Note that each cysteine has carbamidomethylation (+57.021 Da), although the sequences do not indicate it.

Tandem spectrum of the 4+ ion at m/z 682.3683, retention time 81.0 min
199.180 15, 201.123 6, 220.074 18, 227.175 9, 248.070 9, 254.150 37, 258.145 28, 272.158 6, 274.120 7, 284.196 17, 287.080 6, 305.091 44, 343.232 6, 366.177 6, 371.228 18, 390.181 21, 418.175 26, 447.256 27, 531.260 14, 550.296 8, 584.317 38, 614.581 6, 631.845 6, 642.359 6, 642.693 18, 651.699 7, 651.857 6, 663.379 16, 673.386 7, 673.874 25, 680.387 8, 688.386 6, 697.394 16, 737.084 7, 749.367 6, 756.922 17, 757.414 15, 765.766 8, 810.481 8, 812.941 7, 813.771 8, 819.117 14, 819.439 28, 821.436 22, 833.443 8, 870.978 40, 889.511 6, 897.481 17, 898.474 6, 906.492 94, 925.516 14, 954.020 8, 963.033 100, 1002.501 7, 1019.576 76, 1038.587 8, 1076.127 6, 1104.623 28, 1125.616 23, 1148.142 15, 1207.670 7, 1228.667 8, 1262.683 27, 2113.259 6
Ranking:
  ASICSGLLLAVEHLHSLDIIHSNVK | 0.90
Mods: only the fixed ones
Molecular formula: C120H200N34O36S
Monoisotopic mass: 2725.4585 Da
Mass error: -5.3 ppm
Share of listed intensity explained: 78%
Bond coverage: 19 of 24
Protein match: Interleukin-1 receptor-associated kinase-like 2 (Irak2, Q8CFA1)
Taxon: Mus musculus
Precursor neutral mass: 2725.444 Da
Residues whose order the peaks leave open: A1-I3, S22-K25
Fragment matches:
  199.180 internal LL-CO
  201.123 internal SI
  220.074 internal CS-CO
  227.175 internal LL
  248.070 internal CS
  254.150 b3-H2O
  258.145 internal SGL
  272.158 b3
  274.120 internal IC
  284.196 internal GLL
  287.080 internal CSG-H2O
  305.091 internal CSG
  366.177 internal VEH
  371.228 internal SGLL
  418.175 internal ICSG
  447.256 y4
  584.317 y5
  614.581 y22^4+
  631.845 y11^2+
  642.359 y17^3+
  688.386 y12^2+
  697.394 y6
  756.922 y13^2+
  765.766 y21^3+
  810.481 y7
  812.941 y14-NH3^2+
  819.117 y22^3+
  821.436 y14^2+
  870.978 y15^2+
  897.481 b9-H2O
  906.492 y16^2+
  925.516 y8
  954.020 y17-H2O^2+
  963.033 y17^2+
  1019.576 y18^2+
  1038.587 y9
  1076.127 y19^2+
  1104.623 y20^2+
  1125.616 y10
  1148.142 y21^2+
  1262.683 y11

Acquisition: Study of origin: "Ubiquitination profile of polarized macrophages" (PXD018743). In terms of species, the sample is from Mus musculus. Sample conditions: material: macrophages; treatment: lipopolysaccharide; extract: K-ε-GG ubiquitin remnant peptide enrichment. Peptides were generated by digestion with trypsin. Run on Q Exactive, fragmented with HCD.